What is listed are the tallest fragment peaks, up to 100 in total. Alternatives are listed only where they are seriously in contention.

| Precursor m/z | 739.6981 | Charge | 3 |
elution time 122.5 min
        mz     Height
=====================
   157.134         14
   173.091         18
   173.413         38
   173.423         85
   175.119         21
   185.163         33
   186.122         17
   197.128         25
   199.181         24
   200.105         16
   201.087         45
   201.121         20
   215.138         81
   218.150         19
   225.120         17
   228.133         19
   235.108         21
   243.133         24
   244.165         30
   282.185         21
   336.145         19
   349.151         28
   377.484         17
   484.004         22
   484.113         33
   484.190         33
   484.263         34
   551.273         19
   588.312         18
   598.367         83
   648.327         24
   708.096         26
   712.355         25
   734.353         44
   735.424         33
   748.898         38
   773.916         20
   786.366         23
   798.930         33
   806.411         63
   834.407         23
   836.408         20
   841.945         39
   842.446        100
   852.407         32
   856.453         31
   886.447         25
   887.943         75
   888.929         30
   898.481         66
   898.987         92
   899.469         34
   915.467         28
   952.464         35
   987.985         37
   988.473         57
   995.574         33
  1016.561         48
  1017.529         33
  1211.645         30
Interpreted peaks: 175.119 y1, 215.138 a2, 225.120 b2-H2O, 243.133 b2, 598.367 y6, 735.424 y7, 748.898 y14++, 806.411 y15++, 887.943 y16++, 952.464 y17++, 987.985 y18++, 995.574 y9, 1211.645 y11
Peptide call: EIAEYDGDISEFLHPAIAAR
Confidence: very high
Mods: none | Explained intensity: 27% | Bond coverage: 10 of 19 | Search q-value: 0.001 | Protein match: Phosphopantetheine adenylyltransferase (coaD, A0ABV1DB47) | Order taken from the database: E1-I2, G7-I9, S10-E11, F12-L13, P15-A19

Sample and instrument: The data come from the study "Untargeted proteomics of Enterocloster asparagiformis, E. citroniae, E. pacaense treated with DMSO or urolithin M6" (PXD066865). The sample: material: cell lysate; treatment: vehicle (DMSO); time: 4 h. Proteolysis was carried out with trypsin. Instrument | Orbitrap Fusion.